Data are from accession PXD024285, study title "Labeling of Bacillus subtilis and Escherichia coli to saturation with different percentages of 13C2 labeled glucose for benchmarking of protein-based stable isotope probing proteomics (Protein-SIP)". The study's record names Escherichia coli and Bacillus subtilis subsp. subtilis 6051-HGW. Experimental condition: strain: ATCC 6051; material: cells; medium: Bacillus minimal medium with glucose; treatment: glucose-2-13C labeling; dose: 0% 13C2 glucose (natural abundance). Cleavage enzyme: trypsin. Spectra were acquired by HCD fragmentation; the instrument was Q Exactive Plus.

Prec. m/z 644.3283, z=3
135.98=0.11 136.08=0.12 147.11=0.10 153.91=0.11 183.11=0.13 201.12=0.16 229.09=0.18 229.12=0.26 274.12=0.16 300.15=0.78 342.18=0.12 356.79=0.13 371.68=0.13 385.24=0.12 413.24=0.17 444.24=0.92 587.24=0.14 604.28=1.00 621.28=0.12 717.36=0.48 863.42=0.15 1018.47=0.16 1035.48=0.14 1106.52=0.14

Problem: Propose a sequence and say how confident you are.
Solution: LDALINNAAGNFIC[+57.0215]PAEK (high, 99%)

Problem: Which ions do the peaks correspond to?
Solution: 147.11 y1 | 444.24 y4 | 604.28 y5 | 717.36 y6 | 1035.48 y9 | 1106.52 y10 | 229.12 b2 | 300.15 b3 | 413.24 b4 | 587.24 y5-NH3 | 1018.47 y9-NH3 | 201.12 a2 | 385.24 a4 | 229.09 int. NN | 274.12 int. IC[+57.0215] | 342.18 int. INN

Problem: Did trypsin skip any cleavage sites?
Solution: Missed sites: 0.

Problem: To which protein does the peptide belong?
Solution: Probable 2,4-dienoyl-CoA reductase [(2E)-enoyl-CoA-producing] (fadH, O34717, Bacillus subtilis), residues 81 to 98.

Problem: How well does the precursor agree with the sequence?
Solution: Using the theoretical m/z of 644.3279, one obtains an error of +0.6 ppm.